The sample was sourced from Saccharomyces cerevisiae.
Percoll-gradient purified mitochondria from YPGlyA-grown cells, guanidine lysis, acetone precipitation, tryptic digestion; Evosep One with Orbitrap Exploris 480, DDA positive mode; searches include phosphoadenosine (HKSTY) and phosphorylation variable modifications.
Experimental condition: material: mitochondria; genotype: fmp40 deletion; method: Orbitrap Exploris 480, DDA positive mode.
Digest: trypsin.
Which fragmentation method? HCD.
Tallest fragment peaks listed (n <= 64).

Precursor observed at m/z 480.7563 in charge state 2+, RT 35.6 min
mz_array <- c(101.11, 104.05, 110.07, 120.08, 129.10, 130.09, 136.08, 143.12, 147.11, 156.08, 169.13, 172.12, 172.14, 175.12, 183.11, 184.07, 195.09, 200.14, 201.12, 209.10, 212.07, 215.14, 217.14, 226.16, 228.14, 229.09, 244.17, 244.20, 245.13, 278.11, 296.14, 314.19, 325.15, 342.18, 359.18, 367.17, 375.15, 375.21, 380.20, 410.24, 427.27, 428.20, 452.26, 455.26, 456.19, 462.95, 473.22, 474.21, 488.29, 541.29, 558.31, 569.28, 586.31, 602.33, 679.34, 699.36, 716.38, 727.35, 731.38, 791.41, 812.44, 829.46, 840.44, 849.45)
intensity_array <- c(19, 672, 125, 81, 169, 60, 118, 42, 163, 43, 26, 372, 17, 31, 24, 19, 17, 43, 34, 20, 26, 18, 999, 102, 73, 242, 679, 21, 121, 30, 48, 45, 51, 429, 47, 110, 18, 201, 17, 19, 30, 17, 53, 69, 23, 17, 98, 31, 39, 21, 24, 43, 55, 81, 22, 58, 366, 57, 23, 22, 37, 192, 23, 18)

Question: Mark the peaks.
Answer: 147.11 -> y1+ | 244.17 -> y2+ | 375.21 -> y3+ | 488.29 -> y4+ | 602.33 -> y5+ | 716.38 -> y6+ | 829.46 -> y7+ | 245.13 -> b2+ | 359.18 -> b3+ | 473.22 -> b4+ | 586.31 -> b5+ | 129.10 -> y1-H2O+ | 130.09 -> y1-NH3+ | 226.16 -> y2-H2O+ | 699.36 -> y6-NH3+ | 812.44 -> y7-NH3+ | 456.19 -> b4-NH3+ | 217.14 -> a2+ | 558.31 -> a5+ | 200.14 -> int(LN-CO) | 228.14 -> int(LN) | 229.09 -> int(NN) | 342.18 -> int(LNN) | 455.26 -> int(LNNI) | 101.11 -> imm(K) | 104.05 -> imm(M)

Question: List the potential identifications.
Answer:
1. MLNNIMPK - very strong

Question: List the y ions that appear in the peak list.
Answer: y1, y2, y3, y4, y5, y6 and y7.

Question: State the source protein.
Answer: Small ribosomal subunit protein uS3m (VAR1, P02381), residues 243 to 250.

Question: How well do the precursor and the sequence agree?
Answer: The calculated m/z comes out at 480.7539, for an error of +5.0 ppm.